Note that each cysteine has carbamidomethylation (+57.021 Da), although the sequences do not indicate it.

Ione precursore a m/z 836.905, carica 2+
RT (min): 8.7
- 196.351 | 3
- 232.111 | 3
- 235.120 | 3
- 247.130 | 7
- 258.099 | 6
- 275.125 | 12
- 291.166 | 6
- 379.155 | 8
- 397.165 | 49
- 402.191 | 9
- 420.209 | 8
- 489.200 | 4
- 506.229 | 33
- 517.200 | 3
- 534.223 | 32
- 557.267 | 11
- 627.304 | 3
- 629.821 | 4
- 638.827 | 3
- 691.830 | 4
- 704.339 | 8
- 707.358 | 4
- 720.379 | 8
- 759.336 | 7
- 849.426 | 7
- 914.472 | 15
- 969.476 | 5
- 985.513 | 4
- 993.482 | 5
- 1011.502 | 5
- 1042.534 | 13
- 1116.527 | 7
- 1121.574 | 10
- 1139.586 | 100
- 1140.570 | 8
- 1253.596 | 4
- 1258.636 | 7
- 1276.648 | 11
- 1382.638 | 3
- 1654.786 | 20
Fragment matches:
- 291.166: y3+
- 420.209: y4+
- 557.267: y5+
- 704.339: y6+
- 914.472: y8+
- 985.513: y9+
- 1042.534: y10+
- 1139.586: y11+
- 1276.648: y12+
- 638.827: y12++
- 707.358: y13++
- 397.165: b3+
- 534.223: b4+
- 759.336: b7+
- 969.476: b9+
- 1116.527: b10+
- 1253.596: b11+
- 627.304: b11++
- 1382.638: b12+
- 691.830: b12++
- 402.191: y4-H2O+
- 1121.574: y11-H2O+
- 1258.636: y12-H2O+
- 629.821: y12-H2O++
- 379.155: b3-H2O+
- 232.111: a2+
- 506.229: a4+
- 235.120: int. HP
- 247.130: int. HH-CO
- 275.125: int. HH
Putative IDs:
1) CVHHPGAPIFHEGSK, 99%
Formula: C74H109N23O20S
Calculated monoisotopic mass: 1671.7940 Da
Observed mass: 1671.795 Da
Residues whose order the peaks leave open: C1-V2, P8-I9, G13-K15

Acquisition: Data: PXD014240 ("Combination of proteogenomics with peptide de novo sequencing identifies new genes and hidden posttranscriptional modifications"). Derived from Sordaria macrospora. Recorded for this sample: strain: R19027 (wild type); genotype: wild type; genome: PRJNA391581; material: mycelium; time: 7 days; medium: BMM liquid medium; method: trypsin digestion, pH 8. The digestion used trypsin.